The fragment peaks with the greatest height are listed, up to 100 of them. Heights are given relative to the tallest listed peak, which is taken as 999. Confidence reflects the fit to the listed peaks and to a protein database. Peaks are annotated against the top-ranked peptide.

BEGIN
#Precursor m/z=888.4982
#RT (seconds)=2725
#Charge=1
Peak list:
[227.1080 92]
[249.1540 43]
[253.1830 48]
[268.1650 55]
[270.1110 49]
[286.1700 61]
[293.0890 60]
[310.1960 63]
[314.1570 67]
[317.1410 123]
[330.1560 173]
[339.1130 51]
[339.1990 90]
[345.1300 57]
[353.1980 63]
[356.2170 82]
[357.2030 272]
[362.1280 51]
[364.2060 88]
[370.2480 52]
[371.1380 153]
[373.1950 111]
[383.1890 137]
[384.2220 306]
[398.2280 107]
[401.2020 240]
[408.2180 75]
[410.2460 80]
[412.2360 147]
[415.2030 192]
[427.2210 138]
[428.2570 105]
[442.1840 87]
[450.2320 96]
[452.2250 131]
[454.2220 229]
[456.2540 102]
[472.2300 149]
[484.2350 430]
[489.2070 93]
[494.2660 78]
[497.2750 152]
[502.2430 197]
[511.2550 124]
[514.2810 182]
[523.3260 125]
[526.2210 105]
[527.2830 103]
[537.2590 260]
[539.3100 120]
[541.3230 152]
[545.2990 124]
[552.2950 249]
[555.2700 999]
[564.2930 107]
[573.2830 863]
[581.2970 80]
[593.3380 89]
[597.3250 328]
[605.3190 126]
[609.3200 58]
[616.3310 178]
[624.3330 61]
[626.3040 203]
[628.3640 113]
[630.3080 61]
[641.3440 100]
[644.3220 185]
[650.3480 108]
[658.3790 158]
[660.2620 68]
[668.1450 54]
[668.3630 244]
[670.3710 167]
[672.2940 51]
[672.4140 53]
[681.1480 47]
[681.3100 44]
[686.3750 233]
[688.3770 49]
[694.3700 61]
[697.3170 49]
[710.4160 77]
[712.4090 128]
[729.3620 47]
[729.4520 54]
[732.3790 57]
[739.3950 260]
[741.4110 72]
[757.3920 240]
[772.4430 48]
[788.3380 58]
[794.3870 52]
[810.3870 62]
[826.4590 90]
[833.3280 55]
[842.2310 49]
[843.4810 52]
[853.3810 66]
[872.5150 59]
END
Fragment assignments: 268.1650 [int LAT-H2O]; 286.1700 [int LAT]; 330.1560 [b3]; 357.2030 [int LATA]; 383.1890 [b4-H2O]; 401.2020 [b4]; 484.2350 [b5-H2O]; 502.2430 [b5]; 541.3230 [y6-H2O]; 555.2700 [b6-H2O]; 573.2830 [b6]; 668.3630 [b7-H2O]; 672.4140 [y7]; 686.3750 [b7]; 739.3950 [b8-H2O]; 757.3920 [b8]
Leading candidate: SELATALAL (confidence 85%); else TDALTAIAL (confidence 15%)
The fragments do not clearly separate these candidates.
Molecular formula: C39H69N9O14
Explained intensity: 35%
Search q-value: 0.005
Measured neutral mass: 887.491 Da

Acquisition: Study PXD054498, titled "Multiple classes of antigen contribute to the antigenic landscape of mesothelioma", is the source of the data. Sample source (organism): Homo sapiens. Sample conditions: material: pleural effusion cells; clinical group: epithelioid malignant pleural mesothelioma; extract: HLA class I peptides (W6/32 immunoprecipitation). Undigested sample; no protease applied. Recorded on Bruker Daltonics timsTOF series.